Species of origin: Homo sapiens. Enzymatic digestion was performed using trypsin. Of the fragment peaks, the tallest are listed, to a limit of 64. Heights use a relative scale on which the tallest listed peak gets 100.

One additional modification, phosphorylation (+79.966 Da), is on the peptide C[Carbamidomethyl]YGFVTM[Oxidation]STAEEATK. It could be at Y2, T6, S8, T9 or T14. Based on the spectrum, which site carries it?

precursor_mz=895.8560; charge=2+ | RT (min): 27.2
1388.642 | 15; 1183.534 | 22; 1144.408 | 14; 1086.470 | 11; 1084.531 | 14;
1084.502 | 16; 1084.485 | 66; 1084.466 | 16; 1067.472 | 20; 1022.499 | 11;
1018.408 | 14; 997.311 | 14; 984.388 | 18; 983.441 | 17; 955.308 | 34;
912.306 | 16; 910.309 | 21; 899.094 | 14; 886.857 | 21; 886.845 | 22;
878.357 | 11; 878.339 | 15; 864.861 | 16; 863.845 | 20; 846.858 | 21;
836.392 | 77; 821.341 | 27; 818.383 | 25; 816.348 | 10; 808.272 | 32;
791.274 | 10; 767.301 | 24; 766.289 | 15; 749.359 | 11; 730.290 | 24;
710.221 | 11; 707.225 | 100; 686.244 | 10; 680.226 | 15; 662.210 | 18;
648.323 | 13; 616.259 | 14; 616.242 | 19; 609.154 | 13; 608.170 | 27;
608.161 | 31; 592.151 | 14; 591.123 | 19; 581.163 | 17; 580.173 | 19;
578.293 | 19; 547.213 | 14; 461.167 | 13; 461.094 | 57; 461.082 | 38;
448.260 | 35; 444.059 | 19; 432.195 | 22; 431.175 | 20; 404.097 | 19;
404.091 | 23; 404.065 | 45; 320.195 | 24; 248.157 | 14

Position of the modification: Y2. Written out: C[Carbamidomethyl]Y[Phospho]GFVTM[Oxidation]STAEEATK. For b3 at 461.094, b5 at 707.225 and y10 at 1084.485, Y2 gives a match and placement on T6 gives none. Putting the modification on Y2 matches b5 at 707.225, y8 at 836.392 and y10 at 1084.485; putting it on S8 does not. There is a fit between b5 at 707.225, y8 at 836.392 and y10 at 1084.485 and Y2, and none between b5 at 707.225, y8 at 836.392 and y10 at 1084.485 and T9.

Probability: 99%
Fragment ions: 248.16 is y2 | 648.32 is y6 | 749.36 is y7 | 836.39 is y8 | 983.44 is y9 | 1084.49 is y10 | 1183.53 is y11 | 404.07 is b2 | 461.09 is b3 | 608.16 is b4 | 707.23 is b5 | 808.27 is b6 | 955.31 is b7 | 818.38 is y8-H2O | 1067.47 is y10-NH3 | 846.86 is prec-H3PO4(2+) | 886.85 is prec-H2O(2+) | 431.18 is internal TAEE